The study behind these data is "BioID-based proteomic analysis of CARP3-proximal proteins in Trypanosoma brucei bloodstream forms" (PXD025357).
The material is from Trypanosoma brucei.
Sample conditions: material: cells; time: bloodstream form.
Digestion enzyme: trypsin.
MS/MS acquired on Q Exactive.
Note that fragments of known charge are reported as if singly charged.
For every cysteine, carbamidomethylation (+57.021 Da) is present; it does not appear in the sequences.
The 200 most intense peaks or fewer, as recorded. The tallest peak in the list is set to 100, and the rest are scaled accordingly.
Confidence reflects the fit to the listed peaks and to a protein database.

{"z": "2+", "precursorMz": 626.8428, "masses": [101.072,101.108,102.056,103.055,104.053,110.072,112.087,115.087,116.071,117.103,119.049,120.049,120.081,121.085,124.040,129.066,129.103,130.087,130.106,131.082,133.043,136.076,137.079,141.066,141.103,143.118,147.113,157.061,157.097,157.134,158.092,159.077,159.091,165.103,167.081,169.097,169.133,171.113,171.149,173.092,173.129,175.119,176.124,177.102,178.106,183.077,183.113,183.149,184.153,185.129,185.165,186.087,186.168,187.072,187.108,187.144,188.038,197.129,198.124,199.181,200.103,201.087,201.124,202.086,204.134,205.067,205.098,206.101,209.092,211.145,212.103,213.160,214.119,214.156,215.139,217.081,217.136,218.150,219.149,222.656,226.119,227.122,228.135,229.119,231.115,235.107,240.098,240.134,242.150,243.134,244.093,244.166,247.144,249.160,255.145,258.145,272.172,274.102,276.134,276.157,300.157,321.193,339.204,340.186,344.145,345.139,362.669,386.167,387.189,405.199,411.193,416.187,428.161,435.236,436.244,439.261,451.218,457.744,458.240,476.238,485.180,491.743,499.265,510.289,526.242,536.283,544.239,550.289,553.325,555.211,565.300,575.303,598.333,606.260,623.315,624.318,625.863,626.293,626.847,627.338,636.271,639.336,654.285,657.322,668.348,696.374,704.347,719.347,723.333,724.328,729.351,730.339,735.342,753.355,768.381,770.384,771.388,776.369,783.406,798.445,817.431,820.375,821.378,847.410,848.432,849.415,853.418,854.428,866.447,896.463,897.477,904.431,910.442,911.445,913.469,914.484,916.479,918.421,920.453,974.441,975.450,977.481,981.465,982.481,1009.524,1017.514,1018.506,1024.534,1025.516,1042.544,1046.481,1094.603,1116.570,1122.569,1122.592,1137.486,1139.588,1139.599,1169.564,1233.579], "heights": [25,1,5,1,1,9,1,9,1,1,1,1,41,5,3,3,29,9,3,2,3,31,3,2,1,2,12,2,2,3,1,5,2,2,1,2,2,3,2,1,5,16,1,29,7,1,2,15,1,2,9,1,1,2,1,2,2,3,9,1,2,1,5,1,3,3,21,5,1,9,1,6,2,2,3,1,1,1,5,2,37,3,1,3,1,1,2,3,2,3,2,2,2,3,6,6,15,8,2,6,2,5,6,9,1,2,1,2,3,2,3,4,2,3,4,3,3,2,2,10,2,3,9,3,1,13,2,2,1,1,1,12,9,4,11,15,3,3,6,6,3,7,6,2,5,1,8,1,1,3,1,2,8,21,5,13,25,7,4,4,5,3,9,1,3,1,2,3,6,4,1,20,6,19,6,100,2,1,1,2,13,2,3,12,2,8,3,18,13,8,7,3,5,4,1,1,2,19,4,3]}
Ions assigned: y1 +K at 147.113, y2 +E at 276.157, y3 +E at 405.199, y4 +A at 476.238, y5 +V at 575.303, y6 +E at 704.347, y7 +L at 817.431, y8 +P at 914.484, y8 2+ at 457.744, y9 +Q at 1042.544, y10 +P at 1139.599, b2 +LP at 211.145, b3 +Q at 339.204, y1-H2O at 129.103, y1-NH3 at 130.087, y2-H2O at 258.145, y3-H2O at 387.189, y9-H2O at 1024.534, y9-NH3 at 1025.516, y10-NH3 at 1122.569, b3-H2O at 321.193, a2 at 183.149, precursor 2+ at 626.847, int EVA at 300.157, int PLE at 340.186, int PQPLE at 565.300, int PLEVAE at 639.336, imm(Q) at 101.072, imm(K) at 101.108, imm(E) at 102.056, y1-H2O M+1 at 130.106, a2 M+1 at 184.153
Match: LPQPLEVAEEK
Confidence: 99%
Mods: none; Calculated monoisotopic mass: 1251.6711 Da; Matched intensity: 31%; Protein's organism: Trypanosoma brucei; Observed mass: 1251.671 Da; Order taken from the database: none